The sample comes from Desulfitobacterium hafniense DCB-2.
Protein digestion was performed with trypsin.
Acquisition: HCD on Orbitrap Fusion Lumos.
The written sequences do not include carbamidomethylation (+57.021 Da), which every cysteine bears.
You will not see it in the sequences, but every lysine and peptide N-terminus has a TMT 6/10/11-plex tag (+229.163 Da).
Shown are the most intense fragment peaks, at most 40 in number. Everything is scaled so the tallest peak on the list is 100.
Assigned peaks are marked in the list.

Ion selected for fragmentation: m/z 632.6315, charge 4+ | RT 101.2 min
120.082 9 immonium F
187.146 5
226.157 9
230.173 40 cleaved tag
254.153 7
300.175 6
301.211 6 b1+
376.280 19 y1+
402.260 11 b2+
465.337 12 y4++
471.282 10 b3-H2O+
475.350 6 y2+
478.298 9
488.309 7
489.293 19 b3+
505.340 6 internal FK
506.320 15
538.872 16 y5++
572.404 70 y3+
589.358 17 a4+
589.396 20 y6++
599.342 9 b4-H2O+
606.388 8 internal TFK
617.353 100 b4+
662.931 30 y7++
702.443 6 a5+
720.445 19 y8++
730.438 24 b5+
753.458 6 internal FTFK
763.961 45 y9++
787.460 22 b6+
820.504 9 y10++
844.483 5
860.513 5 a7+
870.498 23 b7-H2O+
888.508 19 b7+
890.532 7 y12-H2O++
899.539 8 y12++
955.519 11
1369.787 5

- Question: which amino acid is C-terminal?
  The residue is lysine (K).

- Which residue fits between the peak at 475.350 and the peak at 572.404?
  The two peaks differ by 97.054; this matches proline (P), residue mass 97.053.

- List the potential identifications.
  ATSQIGTLSDFTFKPVK (almost certain, 99%)

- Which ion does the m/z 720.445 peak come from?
  m/z 720.445 is labelled y8++, which refers to the last 8 residues (DFTFKPVK), charge 2+.